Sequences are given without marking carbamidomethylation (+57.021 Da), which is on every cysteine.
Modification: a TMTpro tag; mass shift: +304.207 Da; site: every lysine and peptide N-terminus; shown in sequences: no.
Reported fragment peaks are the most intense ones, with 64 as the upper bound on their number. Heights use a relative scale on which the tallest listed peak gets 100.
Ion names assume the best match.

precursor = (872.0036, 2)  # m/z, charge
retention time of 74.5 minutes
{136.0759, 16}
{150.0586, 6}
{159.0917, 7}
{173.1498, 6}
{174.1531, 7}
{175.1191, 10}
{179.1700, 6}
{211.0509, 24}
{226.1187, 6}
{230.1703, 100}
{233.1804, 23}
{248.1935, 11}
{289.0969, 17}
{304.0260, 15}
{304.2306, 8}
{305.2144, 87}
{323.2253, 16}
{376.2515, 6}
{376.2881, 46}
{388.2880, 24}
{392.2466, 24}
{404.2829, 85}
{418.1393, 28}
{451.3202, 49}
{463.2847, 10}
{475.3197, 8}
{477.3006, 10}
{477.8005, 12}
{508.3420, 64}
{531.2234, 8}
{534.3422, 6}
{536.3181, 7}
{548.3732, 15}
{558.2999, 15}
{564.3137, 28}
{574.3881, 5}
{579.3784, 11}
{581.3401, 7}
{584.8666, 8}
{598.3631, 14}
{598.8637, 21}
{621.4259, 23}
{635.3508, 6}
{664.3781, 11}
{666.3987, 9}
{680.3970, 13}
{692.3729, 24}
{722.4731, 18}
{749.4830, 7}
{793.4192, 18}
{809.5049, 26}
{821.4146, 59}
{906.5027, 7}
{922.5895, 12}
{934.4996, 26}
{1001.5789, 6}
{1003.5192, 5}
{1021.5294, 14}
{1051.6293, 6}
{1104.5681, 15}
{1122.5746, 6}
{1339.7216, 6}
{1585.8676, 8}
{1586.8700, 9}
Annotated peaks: 451.3202 y1+ +K, 508.3420 y2+ +G, 621.4259 y3+ +L, 722.4731 y4+ +T, 809.5049 y5+ +S, 922.5895 y6+ +L, 1051.6293 y7+ +E, 1339.7216 y9+ +CQ, 404.2829 b1+ +V, 564.3137 b2+ +C, 692.3729 b3+ +Q, 821.4146 b4+ +E, 934.4996 b5+ +L, 1021.5294 b6+ +S, 1122.5746 b7+ +T, 581.3401 y8-H2O++, 1003.5192 b6-H2O+, 1104.5681 b7-H2O+, 376.2881 a1+, 536.3181 a2+, 664.3781 a3+, 793.4192 a4+, 906.5027 a5+, 289.0969 int(CQ), 418.1393 int(CQE), 531.2234 int(CQEL), 305.2144 tag ion
Possible sequences:
* VCQELSTLGK, 99%
Elemental formula: C63[13C]14H133N15[15N]4O23S | Precursor mass error: +1.9 ppm | Explained intensity: 58% | Backbone bonds with an ion: 9 of 9 | Protein match: Vitamin D-binding protein (Gc, P04276) | Neutral mass: 1741.993 Da

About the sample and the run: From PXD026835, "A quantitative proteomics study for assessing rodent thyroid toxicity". Sample from Rattus norvegicus. Recorded for this sample: strain: Wistar (RjHan:WI), male; material: liver; fraction: 1. Digested with trypsin. The measurements used Q Exactive HF as the mass spectrometer and HCD for fragmentation.